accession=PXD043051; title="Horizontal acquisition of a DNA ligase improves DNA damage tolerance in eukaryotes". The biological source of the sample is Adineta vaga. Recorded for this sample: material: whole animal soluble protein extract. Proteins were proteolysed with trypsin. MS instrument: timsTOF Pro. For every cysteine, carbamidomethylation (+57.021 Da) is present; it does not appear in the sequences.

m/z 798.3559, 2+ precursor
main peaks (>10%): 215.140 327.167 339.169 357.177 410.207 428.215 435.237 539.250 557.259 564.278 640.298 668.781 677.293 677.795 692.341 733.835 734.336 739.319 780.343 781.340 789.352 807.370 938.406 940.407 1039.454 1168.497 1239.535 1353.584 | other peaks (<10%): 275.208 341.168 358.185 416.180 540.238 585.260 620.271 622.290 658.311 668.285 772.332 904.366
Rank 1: EINAETMDQECKK
Confidence in the match: almost certain
Competing matches: none found
Error: +0.3 ppm
Intensity explained: 88%
Backbone bonds with an ion: 11 of 12
Stretches of unproven order: none
Fragment annotation: a2 215.140, y2 275.208, b3-H2O 339.169, b3 357.177, b4-H2O 410.207, internal NAET 416.180, b4 428.215, y3 435.237, b5-H2O 539.250, b5 557.259, y4 564.278, y10(2+) 620.271, b6-H2O 640.298, b6 658.311, y11-H2O(2+) 668.285, y11-NH3(2+) 668.781, y11(2+) 677.293, y11(2+) 13C 677.795, y5 692.341, y12(2+) 733.835, y12(2+) 13C 734.336, b7 789.352, y6 807.370, b8 904.366, y7 938.406, y8 1039.454, y9 1168.497, y10 1239.535, y11 1353.584